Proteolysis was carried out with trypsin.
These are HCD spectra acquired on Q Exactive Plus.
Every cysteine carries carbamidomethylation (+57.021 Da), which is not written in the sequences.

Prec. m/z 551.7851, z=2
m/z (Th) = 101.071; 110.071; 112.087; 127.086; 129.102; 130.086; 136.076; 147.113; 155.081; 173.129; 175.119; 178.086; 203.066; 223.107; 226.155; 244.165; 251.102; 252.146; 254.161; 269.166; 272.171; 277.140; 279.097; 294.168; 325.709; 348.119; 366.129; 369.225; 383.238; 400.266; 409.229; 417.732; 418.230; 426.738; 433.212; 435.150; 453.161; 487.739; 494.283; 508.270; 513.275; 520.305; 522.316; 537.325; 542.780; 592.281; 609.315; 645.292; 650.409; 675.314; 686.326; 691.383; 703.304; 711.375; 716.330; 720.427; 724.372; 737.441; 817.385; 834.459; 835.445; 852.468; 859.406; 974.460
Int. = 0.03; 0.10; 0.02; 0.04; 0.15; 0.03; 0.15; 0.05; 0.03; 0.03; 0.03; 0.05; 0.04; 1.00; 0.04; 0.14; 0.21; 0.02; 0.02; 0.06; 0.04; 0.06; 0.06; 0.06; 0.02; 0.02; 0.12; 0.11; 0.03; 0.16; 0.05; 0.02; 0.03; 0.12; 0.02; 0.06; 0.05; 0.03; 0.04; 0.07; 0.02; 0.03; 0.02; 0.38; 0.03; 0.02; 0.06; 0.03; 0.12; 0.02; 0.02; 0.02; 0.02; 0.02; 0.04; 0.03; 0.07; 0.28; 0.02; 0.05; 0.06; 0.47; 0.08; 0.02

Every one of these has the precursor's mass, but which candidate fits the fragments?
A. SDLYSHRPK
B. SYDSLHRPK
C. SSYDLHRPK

Option: B; peptide: SYDSLHRPK. Ion types: b and y; matched: 9 for A, 17 for B and 11 for C.

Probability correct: 0.99
Labelled peaks: 110.071 Imm-H; 112.087 Imm-R-NH3; 129.102 y1-H2O; 130.086 y1-NH3; 136.076 Imm-Y; 147.113 y1; 203.066 int DS; 223.107 a2; 226.155 y2-H2O; 244.165 y2; 251.102 b2; 254.161 int RP; 269.166 y4 2+; 279.097 int YD; 294.168 int HR; 325.709 y5 2+; 348.119 b3-H2O; 366.129 b3; 369.225 y6 2+; 383.238 y3-NH3; 400.266 y3; 417.732 y7-H2O 2+; 426.738 y7 2+; 435.150 b4-H2O; 453.161 b4; 494.283 int SLHR; 508.270 y8 2+; 537.325 y4; 542.780 parent-H2O 2+; 650.409 y5; 675.314 a6; 703.304 b6; 737.441 y6; 834.459 y7-H2O; 835.445 y7-NH3; 852.468 y7; 859.406 b7